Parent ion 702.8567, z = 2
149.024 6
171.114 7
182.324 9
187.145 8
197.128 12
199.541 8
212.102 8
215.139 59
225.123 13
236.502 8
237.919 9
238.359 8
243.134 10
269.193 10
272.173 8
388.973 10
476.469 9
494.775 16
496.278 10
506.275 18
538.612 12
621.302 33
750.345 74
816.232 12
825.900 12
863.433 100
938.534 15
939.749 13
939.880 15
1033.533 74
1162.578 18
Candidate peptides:
  ELEGLLEDMSIR, probability 99%
Mods: none
Chemical formula: C59H101N15O22S
Calculated mass: 1403.6966 Da
Precursor error: +1.6 ppm
Bond coverage: 6 of 11
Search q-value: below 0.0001
From protein: Transport and Golgi organization protein 1 homolog (Mia3, Q8BI84)
Location: 928-939
Species: Mus musculus
Neutral mass: 1403.699 Da
Order taken from the database: E1-L2, G4-L5, M9-R12
Marked peaks: 506.275 is y4+, 621.302 is y5+ +D, 750.345 is y6+ +E, 863.433 is y7+ +L, 1033.533 is y9+ +GL, 1162.578 is y10+ +E, 243.134 is b2+ +EL, 225.123 is b2-H2O+, 215.139 is a2+, 171.114 is int GL

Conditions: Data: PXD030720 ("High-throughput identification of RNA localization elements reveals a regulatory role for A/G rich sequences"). Sampled organism(s): Mus musculus. Sample conditions: material: RNA pull-down eluate from differentiated neuronal cell lysate; extract: desthiobiotinylated RNA affinity purification. The protease used was trypsin. Mass spectrometer: Q Exactive HF. Processing: isotope clusters collapsed and converted to charge 1; other peaks left as measured.